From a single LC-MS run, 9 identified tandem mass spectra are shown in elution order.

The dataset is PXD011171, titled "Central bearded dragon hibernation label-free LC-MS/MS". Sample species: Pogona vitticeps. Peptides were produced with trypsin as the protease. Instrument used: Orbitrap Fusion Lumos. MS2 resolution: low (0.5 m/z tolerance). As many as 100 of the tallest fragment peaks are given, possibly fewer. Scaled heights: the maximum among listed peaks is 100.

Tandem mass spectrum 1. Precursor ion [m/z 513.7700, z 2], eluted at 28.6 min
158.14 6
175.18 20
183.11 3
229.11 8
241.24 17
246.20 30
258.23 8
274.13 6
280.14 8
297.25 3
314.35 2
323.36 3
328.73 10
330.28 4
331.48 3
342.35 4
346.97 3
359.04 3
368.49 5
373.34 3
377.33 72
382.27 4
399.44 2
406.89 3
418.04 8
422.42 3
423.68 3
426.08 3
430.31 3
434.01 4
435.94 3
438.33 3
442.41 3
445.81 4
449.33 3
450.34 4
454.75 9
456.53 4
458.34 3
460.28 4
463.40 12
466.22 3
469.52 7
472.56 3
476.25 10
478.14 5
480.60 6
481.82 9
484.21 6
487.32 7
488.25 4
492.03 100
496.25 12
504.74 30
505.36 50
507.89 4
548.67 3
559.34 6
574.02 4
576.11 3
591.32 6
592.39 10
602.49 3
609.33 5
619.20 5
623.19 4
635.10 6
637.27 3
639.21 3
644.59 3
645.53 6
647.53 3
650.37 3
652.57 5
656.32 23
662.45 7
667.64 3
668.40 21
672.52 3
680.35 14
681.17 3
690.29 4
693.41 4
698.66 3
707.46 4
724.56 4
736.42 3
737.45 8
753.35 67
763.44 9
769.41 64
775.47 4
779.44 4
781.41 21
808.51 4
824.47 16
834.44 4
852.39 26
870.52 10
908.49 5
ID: TRTYSATAR
P(correct): 99%
Modified residues: none
Backbone bonds with an ion: 7 of 8
Precursor neutral mass: 1025.525 Da
Explained peaks: 158.14 = y1-NH3 | 175.18 = y1 | 229.11 = y2-NH3 | 241.24 = b2-NH3 | 246.20 = y2 | 258.23 = b2 | 463.40 = y8++ | 487.32 = y5-H2O | 504.74 = prec-H2O++ | 591.32 = b5-H2O | 592.39 = b5-NH3 | 609.33 = b5 | 650.37 = y6-H2O | 662.45 = b6-H2O | 668.40 = y6 | 680.35 = b6 | 681.17 = b6 13C | 763.44 = b7-H2O | 769.41 = y7 | 781.41 = b7 | 824.47 = a8 | 834.44 = b8-H2O | 852.39 = b8 | 908.49 = y8-NH3

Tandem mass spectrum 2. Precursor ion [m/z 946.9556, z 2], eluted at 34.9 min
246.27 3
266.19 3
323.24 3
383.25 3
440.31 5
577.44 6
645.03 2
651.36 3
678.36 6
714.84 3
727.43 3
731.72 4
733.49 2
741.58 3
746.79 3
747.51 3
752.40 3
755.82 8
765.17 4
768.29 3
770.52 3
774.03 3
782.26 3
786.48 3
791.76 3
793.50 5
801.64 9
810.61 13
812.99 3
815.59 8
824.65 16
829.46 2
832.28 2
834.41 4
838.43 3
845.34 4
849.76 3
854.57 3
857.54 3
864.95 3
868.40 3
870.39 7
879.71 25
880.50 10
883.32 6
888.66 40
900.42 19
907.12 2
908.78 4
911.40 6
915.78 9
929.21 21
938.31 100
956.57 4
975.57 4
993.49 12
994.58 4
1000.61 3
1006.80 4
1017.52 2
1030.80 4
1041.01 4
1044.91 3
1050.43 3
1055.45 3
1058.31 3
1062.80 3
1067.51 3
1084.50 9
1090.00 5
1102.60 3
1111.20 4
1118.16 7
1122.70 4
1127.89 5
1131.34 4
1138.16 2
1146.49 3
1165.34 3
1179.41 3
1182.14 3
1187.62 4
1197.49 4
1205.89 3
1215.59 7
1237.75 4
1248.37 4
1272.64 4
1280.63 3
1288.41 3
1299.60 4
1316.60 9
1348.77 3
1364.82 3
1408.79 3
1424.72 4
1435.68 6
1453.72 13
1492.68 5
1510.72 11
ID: QRQGGEEDIAMTHGHKV
P(correct): 99%
Modified residues: none
Backbone bonds with an ion: 9 of 16
Precursor neutral mass: 1891.897 Da
Explained peaks: 246.27 = y2 | 383.25 = y3 | 440.31 = y4 | 577.44 = y5 | 678.36 = y6 | 768.29 = b7-NH3 | 824.65 = b15++ | 880.50 = y8 | 888.66 = b16++ | 900.42 = b8 | 938.31 = prec-H2O++ | 975.57 = y9-H2O | 993.49 = y9 | 994.58 = y9 13C | 1067.51 = b10-NH3 | 1084.50 = b10 | 1187.62 = a11 | 1197.49 = b11-H2O | 1215.59 = b11 | 1299.60 = b12-NH3 | 1316.60 = b12 | 1348.77 = y12-H2O | 1435.68 = b13-H2O | 1453.72 = b13 | 1492.68 = b14-H2O | 1510.72 = b14

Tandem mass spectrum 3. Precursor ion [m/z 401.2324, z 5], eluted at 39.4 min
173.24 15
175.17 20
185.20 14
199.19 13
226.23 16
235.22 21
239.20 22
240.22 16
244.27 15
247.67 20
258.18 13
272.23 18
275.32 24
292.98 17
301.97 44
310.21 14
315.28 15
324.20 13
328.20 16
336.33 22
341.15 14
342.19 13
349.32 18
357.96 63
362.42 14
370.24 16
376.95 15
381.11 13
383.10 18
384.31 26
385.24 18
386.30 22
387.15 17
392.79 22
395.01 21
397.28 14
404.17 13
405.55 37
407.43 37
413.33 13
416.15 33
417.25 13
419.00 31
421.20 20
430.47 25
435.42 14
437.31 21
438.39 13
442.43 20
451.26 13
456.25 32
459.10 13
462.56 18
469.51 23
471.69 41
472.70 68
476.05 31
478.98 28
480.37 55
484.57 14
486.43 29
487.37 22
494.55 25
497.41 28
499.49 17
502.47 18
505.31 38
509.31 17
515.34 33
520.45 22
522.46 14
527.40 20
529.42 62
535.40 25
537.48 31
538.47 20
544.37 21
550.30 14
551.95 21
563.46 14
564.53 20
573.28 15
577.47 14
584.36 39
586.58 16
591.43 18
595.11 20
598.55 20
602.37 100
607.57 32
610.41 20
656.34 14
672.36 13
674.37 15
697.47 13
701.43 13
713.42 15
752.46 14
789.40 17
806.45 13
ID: TPHTPGTPKSAILVPTEKK
P(correct): 99%
Modified residues: none
Backbone bonds with an ion: 10 of 18
Precursor neutral mass: 2001.126 Da
Explained peaks: 199.19 = b2 | 275.32 = y2 | 301.97 = y5++ | 404.17 = y3 | 405.55 = y11+++ | 437.31 = b4 | 471.69 = y13+++ | 505.31 = y4 | 591.43 = b6 | 595.11 = b12++ | 602.37 = y5 | 607.57 = y11++ | 701.43 = y6 | 789.40 = b8

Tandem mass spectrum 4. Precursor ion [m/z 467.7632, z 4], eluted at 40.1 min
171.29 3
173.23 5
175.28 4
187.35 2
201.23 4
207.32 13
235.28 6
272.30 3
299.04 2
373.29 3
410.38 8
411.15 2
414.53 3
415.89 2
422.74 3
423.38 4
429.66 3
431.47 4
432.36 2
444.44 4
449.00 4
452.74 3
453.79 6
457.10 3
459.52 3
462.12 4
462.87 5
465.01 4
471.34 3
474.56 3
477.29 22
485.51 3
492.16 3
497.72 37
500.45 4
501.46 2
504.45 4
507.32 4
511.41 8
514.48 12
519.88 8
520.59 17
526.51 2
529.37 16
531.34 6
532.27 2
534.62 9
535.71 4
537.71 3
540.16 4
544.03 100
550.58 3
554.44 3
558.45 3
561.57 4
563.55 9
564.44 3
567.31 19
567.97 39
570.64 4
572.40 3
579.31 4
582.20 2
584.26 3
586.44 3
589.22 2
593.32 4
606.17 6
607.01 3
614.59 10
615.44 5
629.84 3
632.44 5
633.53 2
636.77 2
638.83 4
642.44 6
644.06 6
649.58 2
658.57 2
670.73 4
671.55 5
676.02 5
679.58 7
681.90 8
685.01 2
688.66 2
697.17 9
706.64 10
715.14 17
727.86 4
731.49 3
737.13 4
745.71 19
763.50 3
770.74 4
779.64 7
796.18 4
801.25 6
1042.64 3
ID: LQTAPAPM(ox)PDLKNIKSK
P(correct): 90%
Modified residues: oxidation on M8
Backbone bonds with an ion: 3 of 16
Precursor neutral mass: 1867.024 Da
Explained peaks: 511.41 = b5 | 567.31 = b11-H2O++ | 697.17 = b13++ | 1042.64 = y9

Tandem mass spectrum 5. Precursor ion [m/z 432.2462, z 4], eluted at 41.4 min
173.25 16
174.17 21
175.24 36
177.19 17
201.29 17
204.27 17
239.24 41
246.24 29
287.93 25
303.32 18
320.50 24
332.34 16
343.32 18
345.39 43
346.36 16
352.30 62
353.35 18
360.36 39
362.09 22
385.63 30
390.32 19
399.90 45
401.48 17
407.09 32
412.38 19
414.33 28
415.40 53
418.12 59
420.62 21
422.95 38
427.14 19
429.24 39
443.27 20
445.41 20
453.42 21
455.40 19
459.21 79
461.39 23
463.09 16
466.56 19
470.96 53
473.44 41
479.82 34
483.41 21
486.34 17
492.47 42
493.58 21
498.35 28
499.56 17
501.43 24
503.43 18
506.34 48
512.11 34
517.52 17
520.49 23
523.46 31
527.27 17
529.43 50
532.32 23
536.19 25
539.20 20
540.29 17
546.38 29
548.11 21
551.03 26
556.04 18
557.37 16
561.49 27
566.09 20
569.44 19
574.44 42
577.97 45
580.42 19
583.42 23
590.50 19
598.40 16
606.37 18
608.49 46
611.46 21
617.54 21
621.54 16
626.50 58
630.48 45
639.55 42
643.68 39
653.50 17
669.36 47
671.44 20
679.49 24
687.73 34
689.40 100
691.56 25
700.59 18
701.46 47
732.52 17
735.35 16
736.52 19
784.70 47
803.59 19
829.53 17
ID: THLPGYVEKAGQLKGK
P(correct): 99%
Modified residues: none
Backbone bonds with an ion: 12 of 15
Precursor neutral mass: 1724.956 Da
Explained peaks: 204.27 = y2 | 239.24 = b2 | 332.34 = y3 | 352.30 = b3 | 353.35 = b3 13C | 415.40 = y8++ | 445.41 = y4 | 479.82 = y9++ | 506.34 = b5 | 529.43 = y10++ | 630.48 = y6 | 639.55 = y12++ | 669.36 = b6 | 701.46 = y7 | 829.53 = y8

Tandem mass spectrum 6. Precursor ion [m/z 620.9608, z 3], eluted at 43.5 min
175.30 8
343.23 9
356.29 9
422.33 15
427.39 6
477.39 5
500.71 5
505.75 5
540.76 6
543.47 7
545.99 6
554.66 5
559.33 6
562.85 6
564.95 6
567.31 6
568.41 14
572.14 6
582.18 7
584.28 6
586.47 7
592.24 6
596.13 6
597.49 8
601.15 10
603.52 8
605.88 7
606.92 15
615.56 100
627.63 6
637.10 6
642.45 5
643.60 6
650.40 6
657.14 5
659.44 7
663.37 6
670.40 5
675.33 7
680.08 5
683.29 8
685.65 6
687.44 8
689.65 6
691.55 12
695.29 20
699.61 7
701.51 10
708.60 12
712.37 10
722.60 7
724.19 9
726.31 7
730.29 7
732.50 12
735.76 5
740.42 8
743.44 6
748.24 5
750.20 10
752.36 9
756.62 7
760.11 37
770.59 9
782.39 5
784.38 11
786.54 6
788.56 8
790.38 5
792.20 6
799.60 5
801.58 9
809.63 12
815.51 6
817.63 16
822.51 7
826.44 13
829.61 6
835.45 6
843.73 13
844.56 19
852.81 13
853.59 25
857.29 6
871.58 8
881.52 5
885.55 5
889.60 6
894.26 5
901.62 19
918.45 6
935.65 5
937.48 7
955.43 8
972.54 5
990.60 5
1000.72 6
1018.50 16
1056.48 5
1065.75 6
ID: RADSLASSTEMSMYRR
P(correct): 99%
Modified residues: none
Backbone bonds with an ion: 9 of 15
Precursor neutral mass: 1859.861 Da
Explained peaks: 175.30 = y1 | 343.23 = b3 | 422.33 = y6++ | 695.29 = y5-NH3 | 701.51 = b7 | 712.37 = y5 | 760.11 = y13++ | 788.56 = b8 | 817.63 = y14++ | 826.44 = y6-NH3 | 852.81 = y15++ | 955.43 = y7-NH3 | 972.54 = y7 | 1018.50 = b10

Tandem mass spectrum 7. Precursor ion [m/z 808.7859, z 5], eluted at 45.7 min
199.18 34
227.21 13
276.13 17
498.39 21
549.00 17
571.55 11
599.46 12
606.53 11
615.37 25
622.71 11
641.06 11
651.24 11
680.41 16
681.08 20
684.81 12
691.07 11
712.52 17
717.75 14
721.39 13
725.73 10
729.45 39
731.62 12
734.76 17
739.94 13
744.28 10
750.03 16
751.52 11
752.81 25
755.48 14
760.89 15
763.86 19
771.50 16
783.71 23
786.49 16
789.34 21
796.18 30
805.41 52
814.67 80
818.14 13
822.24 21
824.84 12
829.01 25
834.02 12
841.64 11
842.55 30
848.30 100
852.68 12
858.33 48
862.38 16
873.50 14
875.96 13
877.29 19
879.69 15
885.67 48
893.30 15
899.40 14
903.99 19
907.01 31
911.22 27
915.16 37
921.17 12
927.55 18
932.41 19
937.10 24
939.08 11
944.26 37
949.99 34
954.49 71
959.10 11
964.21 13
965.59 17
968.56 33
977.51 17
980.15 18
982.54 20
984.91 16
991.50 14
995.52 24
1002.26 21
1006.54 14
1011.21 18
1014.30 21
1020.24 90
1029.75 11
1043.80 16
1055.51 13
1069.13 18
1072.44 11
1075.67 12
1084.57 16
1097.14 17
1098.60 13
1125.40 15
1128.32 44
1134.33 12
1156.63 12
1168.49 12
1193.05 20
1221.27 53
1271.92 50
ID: IISSHGC(cam)KVDNSSLTGESEPQTRSPEFTHENPLETR
P(correct): 99%
Modified residues: carbamidomethylation on C7
Backbone bonds with an ion: 14 of 35
Precursor neutral mass: 4038.893 Da
Explained peaks: 199.18 = a2 | 227.21 = b2 | 276.13 = y2 | 606.53 = b11++ | 615.37 = y5 | 729.45 = y6 | 750.03 = b14++ | 755.48 = b7 | 805.41 = prec-H2O^5 | 814.67 = y21+++ | 829.01 = b16++ or b23+++ | 848.30 = y22+++ | 858.33 = y7 | 915.16 = y24+++ | 937.10 = b18++ | 944.26 = y25+++ | 977.51 = y8-H2O | 982.54 = b9 | 995.52 = y8 | 1020.24 = y17++ or y27+++ | 1084.57 = y18++ | 1128.32 = y19++ | 1221.27 = y21++ | 1271.92 = y22++

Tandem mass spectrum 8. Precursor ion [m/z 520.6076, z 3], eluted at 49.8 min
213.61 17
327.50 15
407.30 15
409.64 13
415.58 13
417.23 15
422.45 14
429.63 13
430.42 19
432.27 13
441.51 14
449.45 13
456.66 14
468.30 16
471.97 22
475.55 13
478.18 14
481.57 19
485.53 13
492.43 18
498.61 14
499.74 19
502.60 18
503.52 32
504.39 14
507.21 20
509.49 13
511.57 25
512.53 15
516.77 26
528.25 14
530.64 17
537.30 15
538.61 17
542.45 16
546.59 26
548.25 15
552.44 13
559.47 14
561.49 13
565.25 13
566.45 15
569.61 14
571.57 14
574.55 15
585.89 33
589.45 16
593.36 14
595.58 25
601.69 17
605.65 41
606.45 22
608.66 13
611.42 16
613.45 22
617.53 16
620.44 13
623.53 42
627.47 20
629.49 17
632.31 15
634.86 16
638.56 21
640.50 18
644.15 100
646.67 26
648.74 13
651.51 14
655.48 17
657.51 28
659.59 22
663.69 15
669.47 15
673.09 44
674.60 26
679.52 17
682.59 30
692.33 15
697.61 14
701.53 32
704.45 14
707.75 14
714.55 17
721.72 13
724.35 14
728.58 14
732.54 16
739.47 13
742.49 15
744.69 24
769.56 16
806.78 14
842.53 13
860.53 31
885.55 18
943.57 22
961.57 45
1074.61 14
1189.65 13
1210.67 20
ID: ASDPDITWQTLKGK
P(correct): 99%
Modified residues: none
Backbone bonds with an ion: 9 of 13
Precursor neutral mass: 1558.801 Da
Explained peaks: 468.30 = b5-H2O or y12+++ | 481.57 = y8++ | 546.59 = y5 | 595.58 = y10++ | 644.15 = y11++ | 674.60 = y6 | 701.53 = y12++ | 707.75 = b13++ | 860.53 = y7 | 961.57 = y8 | 1074.61 = y9 | 1189.65 = y10

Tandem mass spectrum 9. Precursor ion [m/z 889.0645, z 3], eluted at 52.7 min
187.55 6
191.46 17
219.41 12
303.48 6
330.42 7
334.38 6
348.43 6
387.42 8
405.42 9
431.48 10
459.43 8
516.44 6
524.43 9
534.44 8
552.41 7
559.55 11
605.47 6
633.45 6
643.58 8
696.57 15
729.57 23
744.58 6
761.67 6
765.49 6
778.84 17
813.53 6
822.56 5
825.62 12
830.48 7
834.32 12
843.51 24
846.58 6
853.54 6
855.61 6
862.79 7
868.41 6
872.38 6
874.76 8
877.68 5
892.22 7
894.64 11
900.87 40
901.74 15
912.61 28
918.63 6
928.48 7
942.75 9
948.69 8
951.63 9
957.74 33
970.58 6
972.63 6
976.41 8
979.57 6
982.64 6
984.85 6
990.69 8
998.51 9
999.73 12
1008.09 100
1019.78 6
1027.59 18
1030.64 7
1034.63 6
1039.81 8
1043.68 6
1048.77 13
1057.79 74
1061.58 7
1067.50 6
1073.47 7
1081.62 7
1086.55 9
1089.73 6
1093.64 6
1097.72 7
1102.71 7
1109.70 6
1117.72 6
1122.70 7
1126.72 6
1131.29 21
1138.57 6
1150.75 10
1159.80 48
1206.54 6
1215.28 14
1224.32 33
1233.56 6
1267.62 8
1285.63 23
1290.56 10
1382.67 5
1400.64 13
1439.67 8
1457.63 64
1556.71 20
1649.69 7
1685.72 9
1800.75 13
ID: SMEGFVTLDEVGDEEDSEHQKQR
P(correct): 99%
Modified residues: none
Backbone bonds with an ion: 18 of 22
Precursor neutral mass: 2664.172 Da
Explained peaks: 405.42 = b4 | 431.48 = y3 | 552.41 = b5 | 559.55 = y4 | 643.58 = y10++ | 696.57 = y5 | 729.57 = y12++ | 778.84 = y13++ | 825.62 = y6 | 843.51 = y14++ | 868.41 = b16-H2O++ | 877.68 = b16++ | 894.64 = y7-H2O | 900.87 = y15++ | 912.61 = y7 | 948.69 = y16-H2O++ | 957.74 = y16++ | 976.41 = b18-H2O++ | 1008.09 = y17++ | 1027.59 = y8 | 1048.77 = y18-H2O++ | 1057.79 = y18++ | 1131.29 = y19++ | 1138.57 = y9-H2O | 1150.75 = y20-H2O++ | 1159.80 = y20++ | 1215.28 = y21-H2O++ | 1224.32 = y21++ | 1267.62 = y10-H2O | 1285.63 = y10 | 1382.67 = y11-H2O | 1400.64 = y11 | 1439.67 = y12-H2O | 1457.63 = y12 | 1556.71 = y13 | 1685.72 = y14 | 1800.75 = y15